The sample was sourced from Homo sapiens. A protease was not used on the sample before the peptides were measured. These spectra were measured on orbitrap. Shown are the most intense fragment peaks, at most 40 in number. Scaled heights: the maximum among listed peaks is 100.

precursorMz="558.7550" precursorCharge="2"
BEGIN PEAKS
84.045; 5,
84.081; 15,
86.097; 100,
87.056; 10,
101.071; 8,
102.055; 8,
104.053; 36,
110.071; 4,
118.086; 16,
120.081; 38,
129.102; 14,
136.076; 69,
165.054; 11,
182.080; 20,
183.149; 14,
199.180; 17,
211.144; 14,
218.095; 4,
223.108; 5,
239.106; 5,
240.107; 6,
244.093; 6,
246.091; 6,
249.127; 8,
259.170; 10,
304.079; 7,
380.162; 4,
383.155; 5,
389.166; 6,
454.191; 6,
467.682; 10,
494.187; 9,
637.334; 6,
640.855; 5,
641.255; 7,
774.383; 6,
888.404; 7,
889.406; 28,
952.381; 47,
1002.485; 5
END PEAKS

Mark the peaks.
Imm-L/I 86.097
Imm-Y 136.076
Imm-F 120.081
Imm-M 104.053
y1 118.086
Imm-N 87.056
b4 494.187
Imm-Q 101.071
y2 249.127
b5 641.255
DQ internal 244.093
NM internal 246.091
a2 223.108
Imm-Q-NH3 84.045
NM-CO internal 218.095

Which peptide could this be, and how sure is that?
YSDQFLNMV
Chance of being right: 98%
Competing matches: none